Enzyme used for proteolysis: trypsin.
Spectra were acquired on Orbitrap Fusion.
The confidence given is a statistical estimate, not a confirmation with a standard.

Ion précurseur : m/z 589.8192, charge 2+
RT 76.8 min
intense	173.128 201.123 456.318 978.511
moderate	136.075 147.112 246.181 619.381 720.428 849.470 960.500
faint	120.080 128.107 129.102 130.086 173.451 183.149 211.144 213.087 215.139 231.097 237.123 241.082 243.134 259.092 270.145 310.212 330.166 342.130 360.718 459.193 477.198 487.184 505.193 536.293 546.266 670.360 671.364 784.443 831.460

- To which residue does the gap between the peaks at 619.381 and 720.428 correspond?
  The gap amounts to 101.047; the matching residue is threonine (T) at residue mass 101.048.

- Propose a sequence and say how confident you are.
  1) SIEETYPIVK - high

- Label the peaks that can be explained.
  m/z 147.112: y1
m/z 246.181: y2
m/z 456.318: y4
m/z 619.381: y5
m/z 720.428: y6
m/z 360.718: y6²⁺
m/z 849.470: y7
m/z 978.511: y8
m/z 201.123: b2
m/z 330.166: b3
m/z 129.102: y1-H2O
m/z 130.086: y1-NH3
m/z 831.460: y7-H2O
m/z 960.500: y8-H2O
m/z 173.128: a2
m/z 183.149: int(PI-CO)
m/z 211.144: int(PI)
m/z 213.087: int(ET-H2O)
m/z 215.139: int(IE-CO)
m/z 231.097: int(ET)
m/z 241.082: int(EE-H2O)
m/z 243.134: int(IE)
m/z 259.092: int(EE)
m/z 310.212: int(PIV)
m/z 136.075: imm(Y)

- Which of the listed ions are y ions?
  y1, y2, y4, y5, y6, y7 and y8.

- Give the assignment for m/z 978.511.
  The peak at m/z 978.511 is assigned to y8, which represents the last 8 residues (EETYPIVK), charge 1+.

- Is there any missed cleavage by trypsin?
  None were missed.